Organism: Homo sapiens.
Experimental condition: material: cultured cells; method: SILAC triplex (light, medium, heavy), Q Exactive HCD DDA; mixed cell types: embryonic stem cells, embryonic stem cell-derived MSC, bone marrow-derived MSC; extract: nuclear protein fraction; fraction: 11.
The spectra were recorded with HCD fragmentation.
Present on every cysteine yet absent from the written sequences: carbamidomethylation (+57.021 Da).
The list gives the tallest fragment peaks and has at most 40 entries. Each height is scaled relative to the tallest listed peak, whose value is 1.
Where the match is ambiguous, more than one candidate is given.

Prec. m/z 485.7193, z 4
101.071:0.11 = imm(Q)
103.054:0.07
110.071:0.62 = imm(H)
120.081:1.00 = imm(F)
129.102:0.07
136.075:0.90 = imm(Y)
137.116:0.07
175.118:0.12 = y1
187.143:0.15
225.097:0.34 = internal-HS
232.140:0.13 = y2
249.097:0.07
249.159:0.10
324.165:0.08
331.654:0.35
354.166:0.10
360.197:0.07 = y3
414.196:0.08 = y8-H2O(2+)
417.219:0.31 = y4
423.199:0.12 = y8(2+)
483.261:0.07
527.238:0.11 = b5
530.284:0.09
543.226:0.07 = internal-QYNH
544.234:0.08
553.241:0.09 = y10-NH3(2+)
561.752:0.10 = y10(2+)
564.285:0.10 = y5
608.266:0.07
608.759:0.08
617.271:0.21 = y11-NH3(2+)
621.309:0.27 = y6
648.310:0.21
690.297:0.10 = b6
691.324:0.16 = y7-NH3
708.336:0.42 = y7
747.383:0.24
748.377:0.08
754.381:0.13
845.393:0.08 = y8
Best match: FQHGGYQYNHSGFGQGR
ID confidence: confident
Alternatives: none in contention
Mods: none; Theoretical neutral mass: 1938.8510 Da; Precursor mass error: -1.5 ppm; Source protein: Protein FAM98A (FAM98A, Q8NCA5); Organism: Homo sapiens